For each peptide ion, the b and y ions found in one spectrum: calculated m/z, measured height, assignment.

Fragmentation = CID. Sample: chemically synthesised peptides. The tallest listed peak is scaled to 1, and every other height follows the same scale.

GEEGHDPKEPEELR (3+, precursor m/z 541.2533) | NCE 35
175.119;0.01 (y1)
187.071;0.01 (b2)
288.203;0.11 (y2)
322.174;0.03 (y5²⁺)
417.246;0.02 (y3)
425.688;0.04 (b8²⁺)
450.743;0.02 (y7²⁺)
490.209;0.08 (b9²⁺)
499.269;1.00 (y8²⁺)
510.194;0.16 (b5)
603.257;0.01 (b11²⁺)
625.221;0.54 (b6)
643.341;0.12 (y5)
653.823;0.03 (y11²⁺)
667.778;0.09 (b12²⁺)
718.344;0.09 (y12²⁺)
724.320;0.01 (b13²⁺)
772.384;0.04 (y6)
850.369;0.01 (b8)

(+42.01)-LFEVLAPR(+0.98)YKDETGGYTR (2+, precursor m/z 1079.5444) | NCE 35
303.170;0.02 (b2)
432.213;0.44 (b3)
439.230;0.01 (y3)
531.281;0.78 (b4)
553.273;0.04 (y5)
644.365;0.62 (b5)
654.321;0.15 (y6)
715.403;0.20 (b6)
722.347;0.13 (y12²⁺)
757.865;0.15 (y13²⁺)
783.363;0.33 (y7)
814.407;0.09 (y14²⁺)
863.942;0.14 (y15²⁺)
898.390;0.21 (y8)
928.463;0.03 (y16²⁺)
992.489;0.04 (b17²⁺)
1001.997;0.06 (y17²⁺)
1026.485;0.22 (y9)
1189.548;0.48 (y10)
1260.699;0.01 (b10)
1346.634;0.03 (y11)
1375.726;0.12 (b11)
1443.686;1.00 (y12)
1504.768;0.06 (b12)
1514.723;0.29 (y13)
1627.807;0.09 (y14)

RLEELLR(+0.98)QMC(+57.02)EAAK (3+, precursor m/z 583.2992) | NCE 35
218.150;0.11 (y2)
270.192;0.01 (b2)
289.187;0.10 (y3)
321.184;0.05 (b5²⁺)
355.154;0.13 (y6²⁺)
377.727;0.19 (b6²⁺)
399.235;0.06 (b3)
418.230;0.07 (y4)
419.183;0.27 (y7²⁺)
456.269;0.22 (b7²⁺)
497.726;0.56 (y8²⁺)
520.298;0.36 (b8²⁺)
528.278;0.08 (b4)
554.268;0.20 (y9²⁺)
578.260;0.43 (y5)
610.810;0.03 (y10²⁺)
641.362;0.48 (b5)
665.834;0.10 (b10²⁺)
675.331;0.02 (y11²⁺)
709.301;0.62 (y6)
730.355;0.12 (b11²⁺)
739.853;0.02 (y12²⁺)
754.446;0.88 (b6)
765.874;0.25 (b12²⁺)
796.395;0.03 (y13²⁺)
801.392;0.59 (b13²⁺)
837.359;1.00 (y7)
911.531;0.13 (b7)
994.444;0.08 (y8)
1039.589;0.07 (b8)

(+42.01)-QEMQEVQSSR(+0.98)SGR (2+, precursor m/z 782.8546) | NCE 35
232.140;0.07 (y2)
300.119;0.15 (b2)
319.172;0.36 (y3)
389.694;0.01 (y7²⁺)
431.159;0.15 (b3)
439.228;0.01 (y8²⁺)
476.258;0.28 (y4)
559.218;0.17 (b4)
563.290;0.22 (y5)
567.779;0.01 (y10²⁺)
623.772;0.03 (b10²⁺)
633.299;0.25 (y11²⁺)
650.322;0.81 (y6)
667.288;0.10 (b11²⁺)
688.261;1.00 (b5)
695.799;0.03 (b12²⁺)
697.820;0.42 (y12²⁺)
787.329;0.24 (b6)
877.449;0.38 (y8)
915.388;0.08 (b7)
1002.420;0.38 (b8)
1006.491;0.32 (y9)
1089.452;0.13 (b9)
1134.550;0.18 (y10)
1246.537;0.12 (b10)
1265.590;0.02 (y11)
1333.569;0.09 (b11)
1394.633;0.04 (y12)

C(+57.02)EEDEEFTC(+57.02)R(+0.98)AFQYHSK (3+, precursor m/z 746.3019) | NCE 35
234.145;0.04 (y2)
290.081;0.15 (b2)
331.666;0.01 (y5²⁺)
371.204;0.06 (y3)
405.201;0.04 (y6²⁺)
419.123;0.13 (b3)
440.719;0.10 (y7²⁺)
519.262;0.02 (y8²⁺)
534.267;0.21 (y4)
599.277;0.09 (y9²⁺)
649.801;0.06 (y10²⁺)
662.326;0.12 (y5)
663.193;0.09 (b5)
679.237;0.02 (b10²⁺)
714.756;0.20 (b11²⁺)
723.335;0.19 (y11²⁺)
788.290;0.17 (b12²⁺)
792.235;0.09 (b6)
809.394;0.19 (y6)
852.378;0.17 (y13²⁺)
880.431;0.22 (y7)
909.891;0.16 (y14²⁺)
933.851;0.01 (b14²⁺)
939.304;0.07 (b7)
974.413;1.00 (y15²⁺)
1002.380;0.05 (b15²⁺)
1037.516;0.06 (y8)
1038.934;0.08 (y16²⁺)
1040.351;0.06 (b8)
1045.896;0.03 (b16²⁺)
1197.547;0.01 (y9)
1200.382;0.01 (b9)
1298.595;0.01 (y10)
1357.467;0.01 (b10)

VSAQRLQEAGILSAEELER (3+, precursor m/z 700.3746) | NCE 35
258.145;0.01 (b3)
304.162;0.28 (y2)
386.203;0.02 (b4)
392.227;0.01 (b7²⁺)
417.246;0.16 (y3)
456.749;0.02 (b8²⁺)
473.746;0.11 (y8²⁺)
492.267;0.09 (b9²⁺)
520.778;0.22 (b10²⁺)
530.288;0.04 (y9²⁺)
542.305;0.02 (b5)
546.288;0.23 (y4)
558.798;0.02 (y10²⁺)
577.320;0.92 (b11²⁺)
594.317;0.01 (y11²⁺)
633.862;0.61 (b12²⁺)
655.389;0.06 (b6)
675.331;0.65 (y5)
677.378;0.73 (b13²⁺)
712.896;0.07 (b14²⁺)
722.868;0.01 (y13²⁺)
746.368;0.58 (y6)
777.418;0.36 (b15²⁺)
783.447;0.05 (b7)
833.400;1.00 (y7)
841.939;0.33 (b16²⁺)
857.460;0.04 (y15²⁺)
898.481;0.81 (b17²⁺)
912.490;0.04 (b8)
921.489;0.02 (y16²⁺)
946.484;0.41 (y8)
957.008;0.05 (y17²⁺)
963.002;0.64 (b18²⁺)
983.527;0.04 (b9)
1040.548;0.08 (b10)
1059.568;0.03 (y9)
1116.589;0.05 (y10)
1153.632;0.11 (b11)
1266.716;0.01 (b12)

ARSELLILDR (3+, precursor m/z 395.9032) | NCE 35
175.119;0.05 (y1)
202.119;0.06 (y3²⁺)
228.146;0.03 (b2)
258.661;0.63 (y4²⁺)
279.156;0.03 (b5²⁺)
290.146;0.27 (y2)
315.178;0.19 (b3)
335.698;0.83 (b6²⁺)
371.745;0.03 (y6²⁺)
403.230;1.00 (y3)
444.220;0.02 (b4)
448.782;0.25 (b8²⁺)
479.782;0.01 (y8²⁺)
506.295;0.02 (b9²⁺)
516.314;0.67 (y4)
557.304;0.24 (b5)
557.833;0.05 (y9²⁺)
629.398;0.03 (y5)
670.388;0.66 (b6)
783.472;0.07 (b7)

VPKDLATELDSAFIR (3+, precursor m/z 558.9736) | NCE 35
175.119;0.07 (y1)
197.128;0.02 (b2)
253.658;0.02 (y4²⁺)
277.171;0.02 (b5²⁺)
288.203;0.09 (y2)
297.174;0.01 (y5²⁺)
312.689;0.02 (b6²⁺)
325.223;0.01 (b3)
354.687;0.04 (y6²⁺)
363.213;0.03 (b7²⁺)
411.229;0.12 (y7²⁺)
427.735;0.27 (b8²⁺)
435.271;0.47 (y3)
440.250;0.03 (b4)
475.751;0.09 (y8²⁺)
484.277;0.58 (b9²⁺)
506.309;0.30 (y4)
526.275;0.20 (y9²⁺)
541.790;1.00 (b10²⁺)
585.306;0.12 (b11²⁺)
593.341;0.51 (y5)
618.335;0.01 (y11²⁺)
620.825;0.24 (b12²⁺)
624.372;0.14 (b6)
694.359;0.09 (b13²⁺)
708.367;0.94 (y6)
725.419;0.08 (b7)
739.896;0.05 (y13²⁺)
750.901;0.16 (b14²⁺)
788.422;0.13 (y14²⁺)
821.452;0.26 (y7)
854.462;0.19 (b8)
950.494;0.05 (y8)
967.546;0.04 (b9)

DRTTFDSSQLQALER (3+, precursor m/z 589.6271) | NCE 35
175.119;0.06 (y1)
272.135;0.01 (b2)
304.162;0.32 (y2)
308.674;0.04 (y5²⁺)
365.216;0.15 (y6²⁺)
368.667;0.02 (b6²⁺)
373.183;0.01 (b3)
412.183;0.07 (b7²⁺)
417.246;0.33 (y3)
429.246;0.10 (y7²⁺)
455.699;0.05 (b8²⁺)
472.762;0.05 (y8²⁺)
474.231;0.05 (b4)
488.283;0.54 (y4)
516.278;0.08 (y9²⁺)
519.728;0.45 (b9²⁺)
576.270;1.00 (b10²⁺)
616.341;0.74 (y5)
621.299;0.06 (b5)
640.299;0.32 (b11²⁺)
675.818;0.32 (b12²⁺)
729.425;0.44 (y6)
732.360;0.53 (b13²⁺)
736.326;0.13 (b6)
748.373;0.01 (y13²⁺)
796.881;0.49 (b14²⁺)
823.358;0.09 (b7)
857.484;0.11 (y7)
910.390;0.06 (b8)
944.516;0.03 (y8)
1031.548;0.03 (y9)
1038.449;0.15 (b9)
1151.533;0.04 (b10)

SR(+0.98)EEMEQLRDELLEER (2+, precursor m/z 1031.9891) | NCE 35
304.162;0.17 (y2)
374.167;0.09 (b3)
502.721;0.04 (b8²⁺)
650.846;0.20 (y10²⁺)
659.372;0.36 (y5)
715.368;0.05 (y11²⁺)
780.888;0.56 (y12²⁺)
788.415;0.94 (y6)
845.409;0.39 (y13²⁺)
880.412;0.08 (b14²⁺)
903.442;0.19 (y7)
909.931;1.00 (y14²⁺)
944.933;0.09 (b15²⁺)
988.473;0.52 (y15²⁺)
1004.435;0.57 (b8)
1160.536;0.03 (b9)
1275.563;0.29 (b10)
1300.686;0.01 (y10)
1404.606;0.10 (b11)
1517.690;0.02 (b12)
1630.774;0.06 (b13)
1759.817;0.17 (b14)
1818.854;0.02 (y14)
1888.859;0.10 (b15)

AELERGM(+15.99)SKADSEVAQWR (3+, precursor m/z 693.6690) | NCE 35
201.087;0.04 (b2)
314.171;0.05 (b3)
328.672;0.01 (b6²⁺)
361.198;0.14 (y2)
402.189;0.02 (b7²⁺)
443.214;0.03 (b4)
445.705;0.03 (b8²⁺)
489.257;0.22 (y3)
495.736;0.03 (y8²⁺)
509.753;0.10 (b9²⁺)
531.254;0.07 (y9²⁺)
545.271;0.34 (b10²⁺)
560.294;0.74 (y4)
595.302;0.11 (y10²⁺)
599.315;0.12 (b5)
602.785;1.00 (b11²⁺)
638.818;0.12 (y11²⁺)
646.301;0.18 (b12²⁺)
656.336;0.06 (b6)
659.362;0.67 (y5)
710.822;0.16 (b13²⁺)
712.335;0.05 (y12²⁺)
740.846;0.05 (y13²⁺)
760.357;0.23 (b14²⁺)
788.405;0.30 (y6)
795.875;0.08 (b15²⁺)
803.372;0.23 (b7)
818.897;0.16 (y14²⁺)
859.904;0.11 (b16²⁺)
875.437;0.86 (y7)
883.418;0.11 (y15²⁺)
890.404;0.18 (b8)
939.960;0.27 (y16²⁺)
952.944;0.06 (b17²⁺)
990.464;0.54 (y8)
1004.481;0.04 (y17²⁺)
1018.499;0.12 (b9)
1061.501;0.55 (y9)
1089.536;0.03 (b10)
1189.596;0.02 (y10)
1204.563;0.01 (b11)
1276.628;0.02 (y11)

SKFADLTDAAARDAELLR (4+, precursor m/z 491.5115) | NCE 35
175.119;0.01 (y1)
201.147;0.02 (y3²⁺)
216.134;0.08 (b2)
288.203;0.04 (y2)
331.679;0.10 (b6²⁺)
338.861;0.02 (y9³⁺)
358.701;0.04 (y6²⁺)
362.540;0.12 (y10³⁺)
363.203;0.03 (b3)
382.203;0.37 (b7²⁺)
401.287;0.40 (y3)
416.551;0.04 (b12³⁺)
434.240;0.35 (b4)
436.751;0.05 (y7²⁺)
439.716;0.22 (b8²⁺)
454.893;0.05 (b13³⁺)
472.270;0.57 (y8²⁺)
475.235;0.28 (b9²⁺)
478.572;0.09 (b14³⁺)
507.788;1.00 (y9²⁺)
510.753;0.17 (b10²⁺)
521.586;0.06 (b15³⁺)
530.330;0.06 (y4)
534.281;0.02 (y15³⁺)
543.307;0.52 (y10²⁺)
546.272;0.02 (b11²⁺)
549.267;0.07 (b5)
559.281;0.02 (b16³⁺)
583.304;0.07 (y16³⁺)
596.976;0.01 (b17³⁺)
600.820;0.70 (y11²⁺)
601.367;0.56 (y5)
651.344;0.19 (y12²⁺)
662.351;0.13 (b6)
681.836;0.03 (b13²⁺)
707.886;0.01 (y13²⁺)
716.394;0.01 (y6)
717.355;0.02 (b14²⁺)
763.398;0.11 (b7)
765.400;0.01 (y14²⁺)
781.876;0.04 (b15²⁺)
878.425;0.05 (b8)

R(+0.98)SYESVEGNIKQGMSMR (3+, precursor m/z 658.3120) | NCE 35
245.124;0.01 (b2)
355.160;0.01 (y6²⁺)
393.191;0.02 (y3)
408.188;0.01 (b3)
419.207;0.06 (y7²⁺)
475.749;0.03 (y8²⁺)
524.232;0.02 (y4)
532.771;0.03 (y9²⁺)
537.230;0.02 (b4)
561.281;0.38 (y10²⁺)
581.253;0.08 (y5)
624.262;0.01 (b5)
625.803;0.29 (y11²⁺)
632.812;0.05 (b11²⁺)
675.337;0.30 (y12²⁺)
709.312;0.15 (y6)
718.853;1.00 (y13²⁺)
723.331;0.01 (b6)
783.374;0.61 (y14²⁺)
837.407;0.02 (y7)
864.906;0.64 (y15²⁺)
899.909;0.08 (b16²⁺)
908.422;0.22 (y16²⁺)
909.395;0.05 (b8)